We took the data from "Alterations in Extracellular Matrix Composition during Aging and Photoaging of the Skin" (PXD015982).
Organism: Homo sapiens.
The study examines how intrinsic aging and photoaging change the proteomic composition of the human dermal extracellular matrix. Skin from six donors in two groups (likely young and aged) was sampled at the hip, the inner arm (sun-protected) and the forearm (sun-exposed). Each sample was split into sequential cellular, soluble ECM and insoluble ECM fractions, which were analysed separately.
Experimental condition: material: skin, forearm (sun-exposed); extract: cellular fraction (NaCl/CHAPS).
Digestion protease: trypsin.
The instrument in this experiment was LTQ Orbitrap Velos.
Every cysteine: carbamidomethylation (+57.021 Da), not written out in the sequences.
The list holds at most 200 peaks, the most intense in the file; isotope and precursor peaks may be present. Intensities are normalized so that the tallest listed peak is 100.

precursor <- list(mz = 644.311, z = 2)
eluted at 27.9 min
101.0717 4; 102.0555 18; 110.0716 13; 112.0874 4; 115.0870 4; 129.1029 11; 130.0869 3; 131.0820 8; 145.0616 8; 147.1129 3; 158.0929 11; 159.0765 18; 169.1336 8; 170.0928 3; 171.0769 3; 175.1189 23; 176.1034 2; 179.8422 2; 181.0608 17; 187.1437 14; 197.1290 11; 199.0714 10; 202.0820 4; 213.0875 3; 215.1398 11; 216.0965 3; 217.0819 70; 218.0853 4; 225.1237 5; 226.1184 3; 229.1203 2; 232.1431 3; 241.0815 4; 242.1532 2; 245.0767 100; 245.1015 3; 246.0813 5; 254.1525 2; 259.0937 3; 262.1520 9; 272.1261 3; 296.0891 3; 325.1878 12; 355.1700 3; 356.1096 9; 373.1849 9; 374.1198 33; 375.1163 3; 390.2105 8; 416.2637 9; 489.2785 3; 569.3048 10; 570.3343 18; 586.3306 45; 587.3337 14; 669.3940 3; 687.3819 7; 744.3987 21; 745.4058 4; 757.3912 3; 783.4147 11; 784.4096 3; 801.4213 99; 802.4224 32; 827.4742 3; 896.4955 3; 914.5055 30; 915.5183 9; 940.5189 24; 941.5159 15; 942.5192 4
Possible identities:
- DEELGGTPVQSR (0.99)
Modifications: none | Molecular formula: C52H86N16O22 | Bonds covered: 10 of 11 | From protein: Gelsolin (GSN, P06396) | Neutral mass: 1286.607 Da
Annotated peaks:
- 101.07: imm(Q)
- 102.06: imm(E)
- 112.09: imm(R-NH3)
- 131.08: internal GT-CO
- 158.09: y(1)-NH3
- 159.08: internal GT
- 169.13: internal PV-CO
- 175.12: y(1)
- 197.13: internal PV
- 216.10: internal QS
- 217.08: a(2)
- 218.09: a(2) 13C
- 241.08: internal EE-H2O
- 245.08: b(2)
- 246.08: b(2) 13C
- 259.09: internal EE
- 262.15: y(2)
- 325.19: internal PVQ
- 356.11: b(3)-H2O
- 373.18: y(3)-NH3
- 374.12: b(3)
- 390.21: y(3)
- 489.28: y(4)
- 569.30: y(5)-NH3
- 586.33: y(5)
- 587.33: y(5) 13C
- 687.38: y(6)
- 744.40: y(7)
- 745.41: y(7) 13C
- 783.41: y(8)-H2O
- 801.42: y(8)
- 802.42: y(8) 13C
- 896.50: y(9)-H2O
- 914.51: y(9)